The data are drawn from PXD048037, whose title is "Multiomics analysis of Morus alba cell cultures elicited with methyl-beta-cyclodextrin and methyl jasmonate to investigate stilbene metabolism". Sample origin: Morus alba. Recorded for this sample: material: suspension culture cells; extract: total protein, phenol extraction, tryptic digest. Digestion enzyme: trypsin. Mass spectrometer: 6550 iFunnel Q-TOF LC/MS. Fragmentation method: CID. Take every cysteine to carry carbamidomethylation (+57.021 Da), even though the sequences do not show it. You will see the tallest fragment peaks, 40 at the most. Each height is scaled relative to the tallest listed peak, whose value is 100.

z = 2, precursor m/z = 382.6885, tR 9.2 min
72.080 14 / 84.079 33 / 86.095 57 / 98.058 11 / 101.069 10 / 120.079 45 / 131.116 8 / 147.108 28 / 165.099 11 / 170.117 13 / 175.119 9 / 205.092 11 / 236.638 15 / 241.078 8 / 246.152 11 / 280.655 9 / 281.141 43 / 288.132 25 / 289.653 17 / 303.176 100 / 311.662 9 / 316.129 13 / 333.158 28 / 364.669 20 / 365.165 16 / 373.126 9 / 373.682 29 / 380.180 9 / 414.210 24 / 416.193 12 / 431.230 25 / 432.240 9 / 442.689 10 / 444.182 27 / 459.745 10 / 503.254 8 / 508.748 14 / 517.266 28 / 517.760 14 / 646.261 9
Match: EGFQGAR, probability 0.95
Mods: none
Calculated mass: 763.3613 Da
Error: +1.5 ppm
Explained intensity: 44%
Observed mass: 763.362 Da
Fragment annotation:
175.119  y1
246.152  y2
303.176  y3
431.230  y4
289.653  y5^2+
414.210  y4-NH3
281.141  y5-NH3^2+
316.129  b3-H2O
444.182  b4-H2O
373.682  p-H2O^2+
101.069  Imm-Q
120.079  Imm-F